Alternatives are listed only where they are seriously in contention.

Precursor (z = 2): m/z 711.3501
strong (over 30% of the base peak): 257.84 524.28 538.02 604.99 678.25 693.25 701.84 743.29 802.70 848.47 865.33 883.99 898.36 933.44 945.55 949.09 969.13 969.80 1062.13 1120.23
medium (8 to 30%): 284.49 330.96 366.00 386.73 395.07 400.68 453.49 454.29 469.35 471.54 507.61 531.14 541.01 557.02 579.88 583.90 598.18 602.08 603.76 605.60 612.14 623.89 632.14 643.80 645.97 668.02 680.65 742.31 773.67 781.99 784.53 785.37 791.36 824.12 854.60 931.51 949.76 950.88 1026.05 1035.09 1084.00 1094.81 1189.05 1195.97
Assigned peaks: 524.28 (y(4)), 865.33 (y(7) +EVI), 257.84 (b(3) +AAD), 557.02 (b(6) +EGI), 785.37 (b(8) +EV), 898.36 (b(9) +I)
Proposed peptides: {"AADEGIEVIAYDR": "very likely, 95%"}
Molecular formula: C61H96N16O23; Calculated mass: 1420.6834 Da; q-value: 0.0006; Source protein: Monosaccharide ABC transporter substrate-binding protein (CUT2 family) (C8U37_1048, A0A2T5INF8); Protein positions: 111-123; Taxon: Trichococcus patagoniensis; Measured neutral mass: 1420.686 Da

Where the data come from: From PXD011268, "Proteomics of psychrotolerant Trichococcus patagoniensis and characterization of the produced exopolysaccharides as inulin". Derived from Trichococcus patagoniensis. Experimental condition: strain: DSM 18806T; material: cells; treatment: growth at 0 °C; extract: French press lysate, in-gel tryptic digest; fraction: gel slice c. Peptides were produced with trypsin as the protease. The instrument in this experiment was LTQ Orbitrap; ions were fragmented by CID. Low-resolution MS/MS; allow 0.5 m/z on fragment masses.